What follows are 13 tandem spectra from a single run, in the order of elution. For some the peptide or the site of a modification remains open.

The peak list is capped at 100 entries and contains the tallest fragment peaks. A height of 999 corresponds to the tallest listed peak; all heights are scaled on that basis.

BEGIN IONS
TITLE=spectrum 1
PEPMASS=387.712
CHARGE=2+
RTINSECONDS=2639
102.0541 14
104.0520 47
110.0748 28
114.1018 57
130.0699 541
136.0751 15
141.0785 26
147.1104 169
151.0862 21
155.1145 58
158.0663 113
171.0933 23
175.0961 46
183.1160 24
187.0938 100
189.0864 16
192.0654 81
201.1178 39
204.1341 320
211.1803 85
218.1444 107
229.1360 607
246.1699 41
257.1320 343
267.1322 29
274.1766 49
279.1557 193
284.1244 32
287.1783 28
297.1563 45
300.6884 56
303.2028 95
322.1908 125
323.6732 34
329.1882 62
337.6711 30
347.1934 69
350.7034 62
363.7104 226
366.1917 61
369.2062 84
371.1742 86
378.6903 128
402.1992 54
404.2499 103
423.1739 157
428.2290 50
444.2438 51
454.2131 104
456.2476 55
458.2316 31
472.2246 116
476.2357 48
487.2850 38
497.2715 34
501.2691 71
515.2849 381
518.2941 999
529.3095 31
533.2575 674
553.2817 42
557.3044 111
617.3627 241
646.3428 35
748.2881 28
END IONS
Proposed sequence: [Delta:H(2)C(2)]-MVNTVGK - moderate
Precursor neutral mass: 773.409 Da
Matched peaks: y(1) 147.1104; y(2) 204.1341; y(3) 303.2028; y(4) 404.2499; y(5) 518.2941; y(6) 617.3627; b(1) 158.0663; b(2) 257.1320; b(3) 371.1742; b(4) 472.2246; y(5)-NH3 501.2691; b(4)-H2O 454.2131; b(5)-H2O 553.2817; a(1) 130.0699; a(2) 229.1360; imm(M) 104.0520

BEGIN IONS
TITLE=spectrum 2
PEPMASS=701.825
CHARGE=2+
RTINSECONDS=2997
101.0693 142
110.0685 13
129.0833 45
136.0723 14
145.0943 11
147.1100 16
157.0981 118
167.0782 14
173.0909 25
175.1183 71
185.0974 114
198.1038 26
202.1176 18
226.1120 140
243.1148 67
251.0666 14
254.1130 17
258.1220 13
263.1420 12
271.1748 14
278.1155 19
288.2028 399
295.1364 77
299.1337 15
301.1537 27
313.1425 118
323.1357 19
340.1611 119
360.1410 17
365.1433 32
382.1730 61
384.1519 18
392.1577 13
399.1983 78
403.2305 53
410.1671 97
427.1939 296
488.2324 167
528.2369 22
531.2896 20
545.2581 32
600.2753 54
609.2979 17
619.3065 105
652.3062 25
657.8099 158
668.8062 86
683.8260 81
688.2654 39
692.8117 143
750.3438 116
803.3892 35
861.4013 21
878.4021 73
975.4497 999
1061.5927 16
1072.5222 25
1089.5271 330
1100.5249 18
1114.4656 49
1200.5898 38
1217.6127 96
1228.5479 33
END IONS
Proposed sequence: FFIDEMESDLR isolated at M+1 - very high
Bonds covered: 5 of 10
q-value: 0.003
Source protein: Uncharacterized protein (HPBE_LOCUS20810, A0A183GEP0)
Protein's organism: Heligmosomoides polygyrus
Precursor neutral mass: 1401.635 Da (M+1 peak)
Matched peaks: y(1) 175.1183; y(2) 288.2028; y(3) 403.2305; y(5) 619.3065; y(6) 750.3438; b(5) 652.3062; y(2)-NH3 271.1748; y(5)-H2O^2 301.1537; p-NH3^2 692.8117

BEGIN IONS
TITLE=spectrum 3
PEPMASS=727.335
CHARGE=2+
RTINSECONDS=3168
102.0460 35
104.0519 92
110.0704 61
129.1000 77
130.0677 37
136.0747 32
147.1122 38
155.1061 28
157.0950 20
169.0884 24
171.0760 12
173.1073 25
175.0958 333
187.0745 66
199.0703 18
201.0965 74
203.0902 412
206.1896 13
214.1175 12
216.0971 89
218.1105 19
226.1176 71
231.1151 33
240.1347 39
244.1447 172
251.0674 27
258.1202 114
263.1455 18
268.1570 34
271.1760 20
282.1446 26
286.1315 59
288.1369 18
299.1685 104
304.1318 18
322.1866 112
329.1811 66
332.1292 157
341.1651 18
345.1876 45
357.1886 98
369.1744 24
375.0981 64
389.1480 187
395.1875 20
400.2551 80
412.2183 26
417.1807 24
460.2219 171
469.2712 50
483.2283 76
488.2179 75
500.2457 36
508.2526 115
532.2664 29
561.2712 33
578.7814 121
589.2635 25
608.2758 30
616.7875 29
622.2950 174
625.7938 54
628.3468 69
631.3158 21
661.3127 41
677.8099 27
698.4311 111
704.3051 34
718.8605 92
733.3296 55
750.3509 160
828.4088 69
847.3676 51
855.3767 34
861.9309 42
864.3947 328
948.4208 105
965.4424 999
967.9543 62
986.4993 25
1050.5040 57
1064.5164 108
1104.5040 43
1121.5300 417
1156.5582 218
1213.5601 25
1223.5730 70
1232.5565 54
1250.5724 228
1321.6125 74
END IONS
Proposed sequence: MAEGVTNQNGEFR isolated at M+1 - very high
Bonds covered: 10 of 12
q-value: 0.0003
Source protein: Transthyretin-like family protein (HPBE_LOCUS11644, A0A183FU24)
Protein's organism: Heligmosomoides polygyrus
Precursor neutral mass: 1452.655 Da (M+1 peak)
Matched peaks: y(2) 322.1866; y(4) 508.2526; y(5) 622.2950; y(6) 750.3509; y(7) 864.3947; y(8) 965.4424; y(8)^2 483.2283; y(9) 1064.5164; y(10) 1121.5300; y(10)^2 561.2712; y(11) 1250.5724; y(11)^2 625.7938; y(12) 1321.6125; y(12)^2 661.3127; b(3) 332.1292; b(4) 389.1480; b(5) 488.2179; b(6) 589.2635; y(6)-NH3 733.3296; y(7)-NH3 847.3676; y(8)-NH3 948.4208; y(10)-NH3 1104.5040; y(11)-H2O 1232.5565; y(11)-H2O^2 616.7875; a(3) 304.1318; a(5) 460.2219; internal TN 216.0971; imm(M) 104.0519

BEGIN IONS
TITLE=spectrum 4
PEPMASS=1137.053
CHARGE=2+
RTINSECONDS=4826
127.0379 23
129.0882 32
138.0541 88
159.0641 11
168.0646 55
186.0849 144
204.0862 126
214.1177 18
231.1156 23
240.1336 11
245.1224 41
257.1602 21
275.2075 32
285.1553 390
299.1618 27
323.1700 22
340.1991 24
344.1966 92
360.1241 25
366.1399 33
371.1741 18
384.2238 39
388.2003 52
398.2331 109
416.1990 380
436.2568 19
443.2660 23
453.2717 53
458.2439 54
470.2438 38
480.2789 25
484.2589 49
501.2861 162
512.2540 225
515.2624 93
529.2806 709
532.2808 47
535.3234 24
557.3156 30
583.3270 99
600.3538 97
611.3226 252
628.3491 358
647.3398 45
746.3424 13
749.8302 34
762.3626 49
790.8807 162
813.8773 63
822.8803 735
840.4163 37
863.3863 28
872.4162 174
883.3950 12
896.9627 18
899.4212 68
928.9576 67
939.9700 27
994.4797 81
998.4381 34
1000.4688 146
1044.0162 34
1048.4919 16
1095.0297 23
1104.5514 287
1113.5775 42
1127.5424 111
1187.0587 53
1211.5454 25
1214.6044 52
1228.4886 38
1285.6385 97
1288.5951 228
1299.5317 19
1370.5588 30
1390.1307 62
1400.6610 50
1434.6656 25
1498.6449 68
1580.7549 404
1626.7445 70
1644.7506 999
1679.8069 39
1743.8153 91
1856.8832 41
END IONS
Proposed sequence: ANVMLVPM[Oxidation]DATITHDDDAAKK isolated at M+1 - moderate; else ANVMLVP[Oxidation]MDATITHDDDAAKK isolated at M+1 - very low
Source protein: SCP domain-containing protein (HPBE_LOCUS2941, A0A183F9U8)
Protein's organism: Heligmosomoides polygyrus
Precursor neutral mass: 2272.091 Da (M+1 peak)
Matched peaks (best match): y(2) 275.2075; y(6) 647.3398; y(7) 762.3626; y(8) 899.4212; y(9) 1000.4688; y(11) 1214.6044; y(12) 1285.6385; y(13) 1400.6610; y(15) 1644.7506; y(15)^2 822.8803; y(16) 1743.8153; y(16)^2 872.4162; y(17)^2 928.9576; y(18)^2 994.4797; y(19)^2 1044.0162; b(2) 186.0849; b(3) 285.1553; b(4) 416.1990; b(5) 529.2806; b(6) 628.3491; y(15)-CH4SO 1580.7549; y(15)-H2O 1626.7445; y(15)-CH4SO^2 790.8807; y(15)-H2O^2 813.8773; y(16)-CH4SO^2 840.4163; y(17)-CH4SO^2 896.9627; b(5)-NH3 512.2540; b(6)-NH3 611.3226; a(3) 257.1602; a(4) 388.2003; a(5) 501.2861; a(6) 600.3538; p-CH4SO^2 1104.5514; p-H2O^2 1127.5424; internal NV 214.1177; internal VM 231.1156; internal PM[Oxidation]D 360.1241; internal VMLV 443.2660; internal NVML 458.2439

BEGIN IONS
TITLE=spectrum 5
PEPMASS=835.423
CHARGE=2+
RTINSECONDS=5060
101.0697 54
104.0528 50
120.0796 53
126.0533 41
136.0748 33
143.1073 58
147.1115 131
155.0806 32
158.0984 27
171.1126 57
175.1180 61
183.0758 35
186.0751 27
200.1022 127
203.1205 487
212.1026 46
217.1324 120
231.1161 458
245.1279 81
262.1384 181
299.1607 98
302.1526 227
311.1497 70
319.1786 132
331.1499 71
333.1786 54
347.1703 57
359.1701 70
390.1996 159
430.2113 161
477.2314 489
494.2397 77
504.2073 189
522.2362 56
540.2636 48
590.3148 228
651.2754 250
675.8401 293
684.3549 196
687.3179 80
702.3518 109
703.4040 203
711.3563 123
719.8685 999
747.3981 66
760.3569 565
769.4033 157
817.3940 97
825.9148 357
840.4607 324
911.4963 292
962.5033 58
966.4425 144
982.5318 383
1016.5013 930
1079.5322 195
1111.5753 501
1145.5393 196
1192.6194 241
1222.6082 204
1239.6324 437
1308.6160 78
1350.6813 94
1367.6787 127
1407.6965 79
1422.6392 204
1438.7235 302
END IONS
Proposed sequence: MVAQQEAAHLISGADK isolated at M+1 - very high
Bonds covered: 15 of 15
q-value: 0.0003
Source protein: Reticulocalbin-3 (HPBE_LOCUS756, A0A183F3L3)
Protein's organism: Heligmosomoides polygyrus
Precursor neutral mass: 1668.831 Da (M+1 peak)
Matched peaks: y(1) 147.1115; y(2) 262.1384; y(3) 333.1786; y(4) 390.1996; y(5) 477.2314; y(6) 590.3148; y(7) 703.4040; y(8) 840.4607; y(9) 911.4963; y(10) 982.5318; y(11) 1111.5753; y(12) 1239.6324; y(13) 1367.6787; y(13)^2 684.3549; y(14) 1438.7235; y(14)^2 719.8685; y(15)^2 769.4033; b(2) 231.1161; b(3) 302.1526; b(4) 430.2113; b(6) 687.3179; b(9) 966.4425; b(10) 1079.5322; b(10)^2 540.2636; b(11) 1192.6194; b(14) 1407.6965; y(12)-NH3 1222.6082; y(13)-NH3 1350.6813; y(13)-NH3^2 675.8401; y(14)-NH3^2 711.3563; a(2) 203.1205; p-H2O^2 825.9148; internal VA 171.1126; internal AQ 200.1022; imm(Q) 101.0697; imm(M) 104.0528

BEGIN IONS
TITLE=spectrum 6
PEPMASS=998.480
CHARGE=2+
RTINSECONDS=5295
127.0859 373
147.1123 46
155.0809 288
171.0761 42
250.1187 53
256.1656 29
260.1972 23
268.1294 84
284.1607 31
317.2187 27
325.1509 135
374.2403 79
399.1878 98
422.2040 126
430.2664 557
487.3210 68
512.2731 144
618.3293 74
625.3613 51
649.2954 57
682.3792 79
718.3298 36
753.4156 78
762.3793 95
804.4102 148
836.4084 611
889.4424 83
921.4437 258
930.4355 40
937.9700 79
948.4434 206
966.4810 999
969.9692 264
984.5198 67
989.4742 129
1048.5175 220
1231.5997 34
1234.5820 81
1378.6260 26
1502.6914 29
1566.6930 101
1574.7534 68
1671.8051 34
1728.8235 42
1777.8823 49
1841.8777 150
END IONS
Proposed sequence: GPP[Oxidation]GPP[Oxidation]GGLGEP[Oxidation]GLM[Oxidation]GMP[Oxidation]GLK - moderate
Precursor neutral mass: 1994.945 Da
Matched peaks: y(1) 147.1123; y(2) 260.1972; y(3) 317.2187; y(4) 430.2664; y(6) 618.3293; y(10) 1048.5175; y(12) 1234.5820; y(16) 1574.7534; y(17) 1671.8051; y(17)^2 836.4084; y(18) 1728.8235; y(19) 1841.8777; y(19)^2 921.4437; y(20)^2 969.9692; b(2) 155.0809; b(3) 268.1294; b(4) 325.1509; b(5) 422.2040; b(8) 649.2954; b(9) 762.3793; b(11) 948.4434; b(14) 1231.5997; b(15) 1378.6260; b(17) 1566.6930; y(10)-CH4SO 984.5198; y(17)-CH4SO^2 804.4102; y(19)-CH4SO 1777.8823; y(19)-CH4SO^2 889.4424; y(20)-CH4SO^2 937.9700; b(3)-H2O 250.1187; b(11)-H2O 930.4355; b(17)-CH4SO 1502.6914; a(2) 127.0859; p-CH4SO^2 966.4810; p-H2O^2 989.4742; internal P[Oxidation]G 171.0761; internal P[Oxidation]GL 284.1607

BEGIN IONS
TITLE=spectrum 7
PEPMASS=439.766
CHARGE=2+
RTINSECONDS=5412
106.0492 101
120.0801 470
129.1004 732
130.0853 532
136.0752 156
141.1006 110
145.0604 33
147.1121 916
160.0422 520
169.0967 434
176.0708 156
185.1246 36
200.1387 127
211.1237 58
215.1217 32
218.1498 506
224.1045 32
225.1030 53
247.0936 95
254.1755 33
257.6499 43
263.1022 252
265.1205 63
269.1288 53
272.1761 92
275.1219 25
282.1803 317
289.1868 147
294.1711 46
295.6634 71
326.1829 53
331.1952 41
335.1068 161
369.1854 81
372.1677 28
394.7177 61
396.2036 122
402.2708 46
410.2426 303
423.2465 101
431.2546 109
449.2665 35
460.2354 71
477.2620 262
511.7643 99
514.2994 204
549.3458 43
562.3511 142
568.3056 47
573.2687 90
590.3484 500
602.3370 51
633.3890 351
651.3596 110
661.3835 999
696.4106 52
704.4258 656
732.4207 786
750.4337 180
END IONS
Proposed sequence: [Delta:H(2)C(2)]-RFFLAAK - high
Bonds covered: 6 of 6
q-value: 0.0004
Source protein: Sushi domain-containing protein (HPBE_LOCUS1973, A0A183F730)
Protein's organism: Heligmosomoides polygyrus
Precursor neutral mass: 877.517 Da
Matched peaks: y(1) 147.1121; y(2) 218.1498; y(3) 289.1868; y(4) 402.2708; y(5) 549.3458; y(6) 696.4106; b(3) 477.2620; b(4) 590.3484; b(5) 661.3835; b(5)^2 331.1952; b(6) 732.4207; y(1)-NH3 130.0853; y(2)-H2O 200.1387; b(3)-NH3 460.2354; a(3) 449.2665; a(4) 562.3511; a(5) 633.3890; a(6) 704.4258; p-NH3^2 431.2546; imm(F) 120.0801

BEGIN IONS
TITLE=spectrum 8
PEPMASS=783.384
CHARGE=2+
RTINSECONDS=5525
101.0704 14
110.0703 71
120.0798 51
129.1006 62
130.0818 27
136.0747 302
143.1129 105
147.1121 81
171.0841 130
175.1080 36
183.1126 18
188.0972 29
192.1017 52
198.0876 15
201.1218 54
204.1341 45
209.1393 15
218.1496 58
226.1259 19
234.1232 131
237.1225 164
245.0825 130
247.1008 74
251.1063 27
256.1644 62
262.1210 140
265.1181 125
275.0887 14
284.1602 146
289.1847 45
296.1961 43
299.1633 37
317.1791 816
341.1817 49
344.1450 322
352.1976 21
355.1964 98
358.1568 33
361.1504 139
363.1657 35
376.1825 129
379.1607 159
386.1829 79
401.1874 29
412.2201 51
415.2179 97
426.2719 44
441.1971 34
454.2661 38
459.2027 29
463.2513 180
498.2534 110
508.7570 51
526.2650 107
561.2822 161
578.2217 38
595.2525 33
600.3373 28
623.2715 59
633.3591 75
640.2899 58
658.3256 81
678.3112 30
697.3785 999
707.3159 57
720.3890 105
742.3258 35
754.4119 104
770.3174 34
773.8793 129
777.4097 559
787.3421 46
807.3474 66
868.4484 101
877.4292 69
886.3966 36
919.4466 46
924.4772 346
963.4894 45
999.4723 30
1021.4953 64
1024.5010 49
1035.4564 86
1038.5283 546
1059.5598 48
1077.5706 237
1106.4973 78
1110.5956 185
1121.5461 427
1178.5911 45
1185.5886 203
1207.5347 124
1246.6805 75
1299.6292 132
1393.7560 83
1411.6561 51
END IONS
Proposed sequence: YTNFNFGSAVSSAAK isolated at M+2 - high
Bonds covered: 11 of 14
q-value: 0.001
Source protein: Alpha-amylase (HPBE_LOCUS20917, A0A183GEX6)
Protein's organism: Heligmosomoides polygyrus
Precursor neutral mass: 1564.753 Da (M+2 peak)
Matched peaks: y(1) 147.1121; y(2) 218.1496; y(3) 289.1847; y(5) 463.2513; y(7) 633.3591; y(7)^2 317.1791; y(8) 720.3890; y(9) 777.4097; y(10) 924.4772; y(11) 1038.5283; y(12) 1185.5886; y(13) 1299.6292; b(2) 265.1181; b(3) 379.1607; b(6) 787.3421; y(1)-H2O 129.1006; y(2)-NH3 201.1218; y(11)-NH3 1021.4953; b(3)-H2O 361.1504; b(6)-NH3 770.3174; a(2) 237.1225; internal TNF 363.1657; imm(F) 120.0798; imm(Y) 136.0747

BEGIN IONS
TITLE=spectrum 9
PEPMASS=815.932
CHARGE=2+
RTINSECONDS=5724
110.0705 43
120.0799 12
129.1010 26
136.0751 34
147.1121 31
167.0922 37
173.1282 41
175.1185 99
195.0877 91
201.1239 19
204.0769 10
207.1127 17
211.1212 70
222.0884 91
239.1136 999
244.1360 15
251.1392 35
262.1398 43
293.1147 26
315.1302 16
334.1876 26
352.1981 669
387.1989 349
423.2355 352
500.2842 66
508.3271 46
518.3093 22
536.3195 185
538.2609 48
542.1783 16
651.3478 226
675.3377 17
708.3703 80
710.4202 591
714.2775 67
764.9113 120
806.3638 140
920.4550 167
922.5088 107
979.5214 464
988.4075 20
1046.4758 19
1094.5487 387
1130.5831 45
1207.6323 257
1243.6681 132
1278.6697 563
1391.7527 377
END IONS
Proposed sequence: THIALDGPDPLLPDR isolated at M+1 - very high
Bonds covered: 11 of 14
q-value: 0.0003
Source protein: Peptidase family M13 (HPBE_LOCUS53, A0A3P7WLY7)
Protein's organism: Heligmosomoides polygyrus
Precursor neutral mass: 1629.849 Da (M+1 peak)
Matched peaks: y(1) 175.1185; y(3) 387.1989; y(4) 500.2842; y(6) 710.4202; y(8) 922.5088; y(9) 979.5214; y(10) 1094.5487; y(11) 1207.6323; y(12) 1278.6697; y(13) 1391.7527; y(14)^2 764.9113; b(2) 239.1136; b(3) 352.1981; b(4) 423.2355; b(5) 536.3195; b(6) 651.3478; b(7) 708.3703; b(9) 920.4550; b(11) 1130.5831; b(12) 1243.6681; b(3)-H2O 334.1876; b(5)-H2O 518.3093; a(2) 211.1212; a(5) 508.3271; imm(H) 110.0705

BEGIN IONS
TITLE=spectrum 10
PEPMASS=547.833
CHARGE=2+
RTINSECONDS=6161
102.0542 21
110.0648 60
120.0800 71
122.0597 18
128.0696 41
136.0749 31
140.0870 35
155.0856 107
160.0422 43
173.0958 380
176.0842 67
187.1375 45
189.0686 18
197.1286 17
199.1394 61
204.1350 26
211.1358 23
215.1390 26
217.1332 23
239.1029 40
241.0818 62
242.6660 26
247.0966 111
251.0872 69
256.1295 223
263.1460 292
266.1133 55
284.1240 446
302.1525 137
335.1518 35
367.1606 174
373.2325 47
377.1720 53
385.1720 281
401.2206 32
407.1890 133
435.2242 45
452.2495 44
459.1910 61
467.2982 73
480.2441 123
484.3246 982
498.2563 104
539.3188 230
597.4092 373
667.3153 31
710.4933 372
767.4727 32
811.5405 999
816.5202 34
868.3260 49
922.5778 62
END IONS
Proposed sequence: [Delta:H(2)C(2)]-EQTLIPIVR - high
Bonds covered: 4 of 8
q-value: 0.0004
Precursor neutral mass: 1093.651 Da
Matched peaks: y(4) 484.3246; y(4)^2 242.6660; y(5) 597.4092; y(6) 710.4933; y(7) 811.5405; b(2) 284.1240; b(3) 385.1720; b(4) 498.2563; y(4)-NH3 467.2982; y(8)-NH3 922.5778; b(2)-H2O 266.1133; b(3)-H2O 367.1606; b(4)-H2O 480.2441; a(1) 128.0696; a(2) 256.1295; p-NH3^2 539.3188; internal TL-H2O 197.1286; internal TL 215.1390; imm(E) 102.0542

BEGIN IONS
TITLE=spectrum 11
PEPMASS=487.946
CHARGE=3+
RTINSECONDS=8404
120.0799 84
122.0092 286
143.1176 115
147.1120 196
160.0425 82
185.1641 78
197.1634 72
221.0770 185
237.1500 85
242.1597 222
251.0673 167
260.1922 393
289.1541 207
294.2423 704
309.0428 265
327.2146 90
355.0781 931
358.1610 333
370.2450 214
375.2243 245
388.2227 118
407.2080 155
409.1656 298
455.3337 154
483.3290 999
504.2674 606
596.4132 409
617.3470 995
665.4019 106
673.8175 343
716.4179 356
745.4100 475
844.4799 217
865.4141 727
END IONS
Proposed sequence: KLQIIC[Methylthio]VIEDLK isolated at M+1 - very high
Bonds covered: 8 of 11
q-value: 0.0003
Source protein: Elongation factor 1-beta (HPBE_LOCUS12981, A0A183FWW6)
Protein's organism: Heligmosomoides polygyrus
Precursor neutral mass: 1460.816 Da (M+1 peak)
Matched peaks: y(1) 147.1120; y(3) 375.2243; y(4) 504.2674; y(5) 617.3470; y(6) 716.4179; y(7) 865.4141; b(3) 370.2450; b(4) 483.3290; b(5) 596.4132; b(6) 745.4100; b(7) 844.4799; a(4) 455.3337; internal IED 358.1610

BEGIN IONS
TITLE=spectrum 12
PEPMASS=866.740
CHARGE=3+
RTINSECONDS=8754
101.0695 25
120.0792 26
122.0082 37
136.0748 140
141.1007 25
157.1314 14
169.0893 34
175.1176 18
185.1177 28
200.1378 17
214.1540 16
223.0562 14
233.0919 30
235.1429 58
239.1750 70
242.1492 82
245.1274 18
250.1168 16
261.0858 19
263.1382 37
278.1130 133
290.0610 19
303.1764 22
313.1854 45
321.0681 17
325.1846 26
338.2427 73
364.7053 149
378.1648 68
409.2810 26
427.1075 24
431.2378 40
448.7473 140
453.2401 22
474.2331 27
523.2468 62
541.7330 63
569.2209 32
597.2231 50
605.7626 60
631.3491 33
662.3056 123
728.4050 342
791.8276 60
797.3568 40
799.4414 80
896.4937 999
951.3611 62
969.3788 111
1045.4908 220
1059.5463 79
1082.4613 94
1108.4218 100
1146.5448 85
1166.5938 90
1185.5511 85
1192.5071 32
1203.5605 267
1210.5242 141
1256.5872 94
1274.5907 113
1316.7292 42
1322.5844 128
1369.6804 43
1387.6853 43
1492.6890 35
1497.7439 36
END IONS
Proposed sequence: YNC[Methylthio]GLEATAIQLAGTC[Methylthio]PAPSIQAGR isolated at M+1 - very high
Bonds covered: 17 of 24
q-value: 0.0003
Source protein: SCP domain-containing protein (HPBE_LOCUS4591, A0A3P7XU79)
Protein's organism: Heligmosomoides polygyrus
Precursor neutral mass: 2597.198 Da (M+1 peak)
Matched peaks: y(1) 175.1176; y(3) 303.1764; y(4) 431.2378; y(6) 631.3491; y(7) 728.4050; y(7)^2 364.7053; y(8) 799.4414; y(9) 896.4937; y(9)^2 448.7473; y(10) 1045.4908; y(10)^2 523.2468; y(11) 1146.5448; y(12) 1203.5605; y(13) 1274.5907; y(14) 1387.6853; b(2) 278.1130; b(3) 427.1075; b(5) 597.2231; b(9) 969.3788; b(10) 1082.4613; b(11) 1210.5242; y(12)-H2O 1185.5511; y(13)-H2O 1256.5872; y(14)-H2O 1369.6804; y(15)-H2O 1497.7439; b(2)-NH3 261.0858; b(9)-H2O 951.3611; b(11)-H2O 1192.5071; a(2) 250.1168; a(5) 569.2209; internal IQ-CO 214.1540; internal IQ 242.1492; internal AIQ 313.1854; internal NC[Methylthio]G 321.0681; imm(Q) 101.0695; imm(Y) 136.0748

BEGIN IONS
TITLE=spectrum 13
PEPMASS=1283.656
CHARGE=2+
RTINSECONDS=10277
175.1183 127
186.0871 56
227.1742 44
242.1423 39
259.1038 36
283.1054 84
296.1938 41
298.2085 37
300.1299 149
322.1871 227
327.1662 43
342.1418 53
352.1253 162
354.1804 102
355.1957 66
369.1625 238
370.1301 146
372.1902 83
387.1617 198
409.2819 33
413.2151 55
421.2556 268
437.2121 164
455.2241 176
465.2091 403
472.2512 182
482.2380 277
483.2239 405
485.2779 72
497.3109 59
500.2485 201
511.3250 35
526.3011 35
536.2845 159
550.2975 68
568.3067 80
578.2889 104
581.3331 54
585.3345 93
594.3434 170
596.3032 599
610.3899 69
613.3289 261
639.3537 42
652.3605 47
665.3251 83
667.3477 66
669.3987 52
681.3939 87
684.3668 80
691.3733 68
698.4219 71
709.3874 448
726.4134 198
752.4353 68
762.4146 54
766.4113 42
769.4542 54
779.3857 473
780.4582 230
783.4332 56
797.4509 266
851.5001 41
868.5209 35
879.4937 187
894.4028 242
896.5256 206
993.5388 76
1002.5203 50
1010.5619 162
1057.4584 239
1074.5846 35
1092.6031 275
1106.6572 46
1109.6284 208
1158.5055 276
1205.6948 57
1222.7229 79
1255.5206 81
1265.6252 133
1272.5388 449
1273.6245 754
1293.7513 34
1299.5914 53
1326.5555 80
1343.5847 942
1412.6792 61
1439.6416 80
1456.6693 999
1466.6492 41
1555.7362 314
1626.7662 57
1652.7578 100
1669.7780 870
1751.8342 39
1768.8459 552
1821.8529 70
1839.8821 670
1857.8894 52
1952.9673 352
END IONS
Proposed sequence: QGNSILLAVNVLANTYDNEDVFR isolated at M+1 - very high
Bonds covered: 20 of 22
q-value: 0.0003
Precursor neutral mass: 2565.297 Da (M+1 peak)
Matched peaks: y(1) 175.1183; y(2) 322.1871; y(3) 421.2556; y(4) 536.2845; y(5) 665.3251; y(7) 894.4028; y(8) 1057.4584; y(9) 1158.5055; y(10) 1272.5388; y(11) 1343.5847; y(12) 1456.6693; y(13) 1555.7362; y(14) 1669.7780; y(15) 1768.8459; y(16) 1839.8821; y(17) 1952.9673; b(2) 186.0871; b(3) 300.1299; b(4) 387.1617; b(5) 500.2485; b(6) 613.3289; b(7) 726.4134; b(8) 797.4509; b(9) 896.5256; b(10) 1010.5619; b(11) 1109.6284; b(12) 1222.7229; b(13) 1293.7513; y(10)-NH3 1255.5206; y(11)-NH3 1326.5555; y(12)-NH3 1439.6416; y(14)-NH3 1652.7578; y(15)-NH3 1751.8342; b(3)-NH3 283.1054; b(5)-H2O 482.2380; b(5)-NH3 483.2239; b(6)-NH3 596.3032; b(7)-NH3 709.3874; b(9)-NH3 879.4937; b(10)-NH3 993.5388; b(11)-NH3 1092.6031; b(12)-NH3 1205.6948; a(5) 472.2512; a(6) 585.3345; a(7) 698.4219; a(8) 769.4542; a(9) 868.5209; internal IL 227.1742; internal GNS 259.1038; internal GNSI 372.1902

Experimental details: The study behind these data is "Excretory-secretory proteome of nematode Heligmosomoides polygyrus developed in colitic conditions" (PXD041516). Taxonomy: Heligmosomoides polygyrus bakeri. Proteolytic enzyme: trypsin. The peptides were measured on LTQ Orbitrap Elite.